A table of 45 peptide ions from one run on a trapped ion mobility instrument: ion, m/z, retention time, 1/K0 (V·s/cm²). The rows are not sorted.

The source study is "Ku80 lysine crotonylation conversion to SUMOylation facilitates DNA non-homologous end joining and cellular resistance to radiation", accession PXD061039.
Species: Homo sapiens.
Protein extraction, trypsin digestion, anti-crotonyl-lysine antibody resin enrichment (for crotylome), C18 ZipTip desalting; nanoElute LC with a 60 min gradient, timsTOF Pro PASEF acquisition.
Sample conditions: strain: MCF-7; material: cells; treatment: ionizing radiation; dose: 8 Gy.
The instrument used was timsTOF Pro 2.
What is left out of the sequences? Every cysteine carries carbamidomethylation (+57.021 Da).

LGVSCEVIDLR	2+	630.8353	43.4	0.954
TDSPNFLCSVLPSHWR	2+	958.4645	62.8	1.171
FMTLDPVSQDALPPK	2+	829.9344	53.3	1.070
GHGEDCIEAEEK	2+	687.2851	5.4	0.953
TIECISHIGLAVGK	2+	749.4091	34.8	1.075
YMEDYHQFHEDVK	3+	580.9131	16.0	0.849
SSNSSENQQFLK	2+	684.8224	9.0	0.958
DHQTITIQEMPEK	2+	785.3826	21.0	1.035
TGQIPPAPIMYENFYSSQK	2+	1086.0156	57.8	1.244
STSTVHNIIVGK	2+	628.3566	10.3	0.960
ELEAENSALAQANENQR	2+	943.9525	18.9	1.134
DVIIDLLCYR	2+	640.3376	75.0	0.951
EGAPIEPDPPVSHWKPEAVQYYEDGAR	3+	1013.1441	45.7	1.031
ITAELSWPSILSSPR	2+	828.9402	70.6	1.083
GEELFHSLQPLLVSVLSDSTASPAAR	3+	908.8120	82.8	1.033
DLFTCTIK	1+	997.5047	36.5	1.182
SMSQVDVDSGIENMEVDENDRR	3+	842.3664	37.4	0.943
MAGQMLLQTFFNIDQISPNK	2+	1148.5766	84.4	1.270
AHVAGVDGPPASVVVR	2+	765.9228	22.6	1.040
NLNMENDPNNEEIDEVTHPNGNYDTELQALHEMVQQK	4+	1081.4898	63.0	1.164
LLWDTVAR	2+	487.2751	40.7	0.845
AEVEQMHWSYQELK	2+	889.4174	33.9	1.164
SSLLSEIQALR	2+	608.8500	60.1	0.932
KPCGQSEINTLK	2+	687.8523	6.4	1.002
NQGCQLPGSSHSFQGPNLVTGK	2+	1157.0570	29.9	1.253
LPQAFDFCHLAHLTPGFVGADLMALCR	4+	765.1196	81.8	0.878
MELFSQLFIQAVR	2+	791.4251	80.8	1.053
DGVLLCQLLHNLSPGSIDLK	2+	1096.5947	82.8	1.315
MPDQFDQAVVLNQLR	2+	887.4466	58.2	1.107
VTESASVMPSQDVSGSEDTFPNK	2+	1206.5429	34.3	1.294
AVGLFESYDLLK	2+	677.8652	66.6	1.004
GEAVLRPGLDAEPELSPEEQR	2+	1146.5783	37.2	1.236
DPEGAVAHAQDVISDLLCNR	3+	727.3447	76.4	0.882
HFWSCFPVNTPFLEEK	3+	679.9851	67.2	0.876
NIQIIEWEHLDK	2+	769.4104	45.9	1.051
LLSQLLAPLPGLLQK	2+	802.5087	80.8	1.098
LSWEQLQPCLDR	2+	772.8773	52.9	1.059
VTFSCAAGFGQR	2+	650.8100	27.0	0.955
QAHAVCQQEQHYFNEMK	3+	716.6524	13.3	0.966
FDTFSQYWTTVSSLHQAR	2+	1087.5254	60.4	1.282
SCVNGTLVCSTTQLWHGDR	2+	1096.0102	39.9	1.272
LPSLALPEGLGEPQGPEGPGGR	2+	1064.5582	61.5	1.207
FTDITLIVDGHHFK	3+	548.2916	43.0	0.845
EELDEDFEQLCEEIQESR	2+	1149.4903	71.8	1.215
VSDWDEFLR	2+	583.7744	51.1	0.905